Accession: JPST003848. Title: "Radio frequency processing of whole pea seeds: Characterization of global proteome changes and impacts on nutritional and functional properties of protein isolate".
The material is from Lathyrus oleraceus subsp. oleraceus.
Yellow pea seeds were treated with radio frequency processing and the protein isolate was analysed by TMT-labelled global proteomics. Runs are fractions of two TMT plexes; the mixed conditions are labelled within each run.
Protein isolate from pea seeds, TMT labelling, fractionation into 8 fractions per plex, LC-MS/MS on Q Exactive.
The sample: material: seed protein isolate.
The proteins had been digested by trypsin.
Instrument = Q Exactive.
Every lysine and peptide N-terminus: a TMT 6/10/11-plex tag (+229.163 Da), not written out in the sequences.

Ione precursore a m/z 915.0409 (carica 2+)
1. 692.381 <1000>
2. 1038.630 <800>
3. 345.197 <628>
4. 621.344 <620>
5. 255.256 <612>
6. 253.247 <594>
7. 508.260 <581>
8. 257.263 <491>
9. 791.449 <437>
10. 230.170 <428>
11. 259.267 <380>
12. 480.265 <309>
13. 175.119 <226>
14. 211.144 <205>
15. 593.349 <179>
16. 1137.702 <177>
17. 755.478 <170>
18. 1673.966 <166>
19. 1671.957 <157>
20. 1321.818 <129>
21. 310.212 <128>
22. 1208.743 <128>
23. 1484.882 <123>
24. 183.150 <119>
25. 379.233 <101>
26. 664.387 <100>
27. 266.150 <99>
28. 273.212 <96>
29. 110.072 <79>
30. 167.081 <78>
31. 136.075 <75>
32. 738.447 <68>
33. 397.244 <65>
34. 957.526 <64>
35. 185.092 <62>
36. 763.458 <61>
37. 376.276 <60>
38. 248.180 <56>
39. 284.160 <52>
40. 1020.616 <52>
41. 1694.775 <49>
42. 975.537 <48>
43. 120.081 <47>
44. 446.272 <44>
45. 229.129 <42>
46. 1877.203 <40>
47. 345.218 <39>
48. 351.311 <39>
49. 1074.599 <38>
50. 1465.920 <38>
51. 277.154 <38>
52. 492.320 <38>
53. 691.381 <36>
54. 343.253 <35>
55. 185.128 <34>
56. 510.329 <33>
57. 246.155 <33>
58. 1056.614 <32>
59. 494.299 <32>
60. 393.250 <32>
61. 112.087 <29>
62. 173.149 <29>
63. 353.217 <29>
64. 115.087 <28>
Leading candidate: DYLAVPSVPLVSLAR
Posterior probability: 99%
Modified residues: only the fixed ones; Formula: C82[13C]4H142N19[15N]O23; Calculated monoisotopic mass: 1828.0661 Da; Precursor error: +0.6 ppm; Matched intensity: 70%; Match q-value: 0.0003
Ion assignments:
- 112.087: immonium R-NH3
- 136.075: immonium Y
- 167.081: internal PS-H2O
- 175.119: y1
- 183.150: internal PL-CO
- 185.092: internal PS
- 185.128: internal LA
- 211.144: internal PL
- 229.129: y2-NH3
- 230.170: whole tag
- 246.155: y2
- 266.150: internal VPS-H2O
- 277.154: internal YL
- 284.160: internal VPS
- 310.212: internal VPL
- 345.197: b1
- 397.244: internal SVPL
- 446.272: y4
- 480.265: a2
- 494.299: internal PSVPL
- 508.260: b2
- 510.329: internal PLVSL
- 593.349: a3
- 621.344: b3
- 664.387: a4
- 692.381: b4
- 738.447: y7-NH3
- 755.478: y7
- 763.458: a5
- 791.449: b5
- 957.526: b7-H2O
- 975.537: b7
- 1020.616: y10-H2O
- 1038.630: y10
- 1074.599: b8
- 1137.702: y11
- 1208.743: y12
- 1321.818: y13
- 1484.882: y14